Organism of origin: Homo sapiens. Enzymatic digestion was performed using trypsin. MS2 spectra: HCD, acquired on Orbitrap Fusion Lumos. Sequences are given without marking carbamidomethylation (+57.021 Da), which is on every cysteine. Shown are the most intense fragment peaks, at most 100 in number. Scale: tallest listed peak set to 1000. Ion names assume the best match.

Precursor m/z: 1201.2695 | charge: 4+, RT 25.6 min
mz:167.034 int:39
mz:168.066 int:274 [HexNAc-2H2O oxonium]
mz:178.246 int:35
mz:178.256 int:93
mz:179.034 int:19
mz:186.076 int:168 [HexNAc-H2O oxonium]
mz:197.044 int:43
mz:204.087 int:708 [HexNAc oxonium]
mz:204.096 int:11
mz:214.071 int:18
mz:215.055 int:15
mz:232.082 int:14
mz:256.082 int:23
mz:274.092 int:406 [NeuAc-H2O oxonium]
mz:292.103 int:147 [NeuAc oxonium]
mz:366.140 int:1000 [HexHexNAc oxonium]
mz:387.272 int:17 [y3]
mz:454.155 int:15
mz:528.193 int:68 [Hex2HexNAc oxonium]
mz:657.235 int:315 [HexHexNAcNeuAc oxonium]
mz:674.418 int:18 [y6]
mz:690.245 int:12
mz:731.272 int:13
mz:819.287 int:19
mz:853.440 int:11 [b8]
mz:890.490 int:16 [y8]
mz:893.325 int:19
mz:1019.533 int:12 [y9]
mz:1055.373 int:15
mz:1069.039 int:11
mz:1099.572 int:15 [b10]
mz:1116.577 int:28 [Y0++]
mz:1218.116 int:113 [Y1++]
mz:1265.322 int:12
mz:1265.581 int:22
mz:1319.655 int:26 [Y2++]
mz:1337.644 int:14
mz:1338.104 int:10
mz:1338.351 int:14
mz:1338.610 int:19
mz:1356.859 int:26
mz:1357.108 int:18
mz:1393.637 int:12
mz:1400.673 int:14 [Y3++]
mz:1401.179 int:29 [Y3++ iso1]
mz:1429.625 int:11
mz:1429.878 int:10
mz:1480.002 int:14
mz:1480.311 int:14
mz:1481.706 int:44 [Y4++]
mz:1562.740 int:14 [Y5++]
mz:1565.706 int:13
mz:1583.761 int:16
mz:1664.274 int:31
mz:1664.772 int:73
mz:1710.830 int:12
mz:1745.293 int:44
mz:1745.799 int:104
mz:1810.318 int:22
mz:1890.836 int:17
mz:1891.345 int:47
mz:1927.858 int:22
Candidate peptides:
1) LDAPTNLQFVN[Glycan:HexNAc5Hex6NeuAc2]ETDSTVLVR - highly likely, 90%
PTMs: an N-glycan of composition HexNAc5Hex6NeuAc2 on N11
Error: +0.2 ppm
Share of listed intensity explained: 77%
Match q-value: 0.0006
Protein: Fibronectin (FN1, P02751)
Organism: Homo sapiens
Residues whose order the peaks leave open: L1-Q8, F9-V10, T13-D14, S15-V17, L18-R20